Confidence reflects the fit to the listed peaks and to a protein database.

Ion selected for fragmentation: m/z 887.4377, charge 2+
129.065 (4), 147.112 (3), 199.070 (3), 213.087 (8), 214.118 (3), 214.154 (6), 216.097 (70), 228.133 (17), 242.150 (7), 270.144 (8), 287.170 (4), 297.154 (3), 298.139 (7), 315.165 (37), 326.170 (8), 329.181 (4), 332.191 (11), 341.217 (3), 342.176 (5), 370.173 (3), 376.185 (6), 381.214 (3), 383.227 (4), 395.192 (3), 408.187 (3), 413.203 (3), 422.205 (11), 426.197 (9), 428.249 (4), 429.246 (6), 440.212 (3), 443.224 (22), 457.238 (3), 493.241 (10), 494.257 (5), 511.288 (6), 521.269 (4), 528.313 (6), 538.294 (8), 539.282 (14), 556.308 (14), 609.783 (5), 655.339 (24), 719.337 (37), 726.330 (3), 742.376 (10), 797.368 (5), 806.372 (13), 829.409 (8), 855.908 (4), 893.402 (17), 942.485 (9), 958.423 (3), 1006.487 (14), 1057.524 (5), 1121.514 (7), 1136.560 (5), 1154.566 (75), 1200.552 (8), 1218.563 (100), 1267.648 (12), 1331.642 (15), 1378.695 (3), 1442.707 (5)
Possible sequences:
* TNVQLPDLSSPEAM(+15.99)QK: near certain, 99%
Modified residues: oxidation on M14 | Formula: C74H124N20O28S | Mass error: -0.3 ppm | Cleavages seen: 12 of 15 | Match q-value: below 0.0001 | Source protein: TOM20 (MEDL_34111, A0A8S3SK54) | Location: 57-72 | Precursor neutral mass: 1772.861 Da | Stretches of unproven order: T1-N2, P11-E12, M14-Q15
Fragment matches:
y1: 147.112
b2-NH3: 199.070
int. PD: 213.087
int. NV: 214.118
int. QL-CO: 214.154
b2: 216.097
int. VQ: 228.133
int. QL: 242.150
a3: 287.170
b3-H2O: 297.154
b3-NH3: 298.139
b3: 315.165
int. LPD: 326.170
int. VQL: 341.217
int. NVQ: 342.176
int. PDLS: 413.203
y3: 422.205
b4-NH3: 426.197
y4-CH4SO: 429.246
b4: 443.224
y4: 493.241
a5: 528.313
b5-H2O: 538.294
b5-NH3: 539.282
b5: 556.308
y11^2: 609.783
y6-CH4SO: 655.339
y6: 719.337
y7-CH4SO: 742.376
y7: 806.372
y8: 893.402
y9-CH4SO: 942.485
y9: 1006.487
y10: 1121.514
y11-CH4SO: 1154.566
y11-H2O: 1200.552
y11: 1218.563
y12-CH4SO: 1267.648
y12: 1331.642

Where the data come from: Sample from Mytilus edulis. Sample details: material: digestive gland mitochondria; extract: phosphoprotein enrichment; treatment: hypoxia-reoxygenation (10 min anoxia, 15 min reoxygenation). The digest was prepared with trypsin. Instrument: Q Exactive.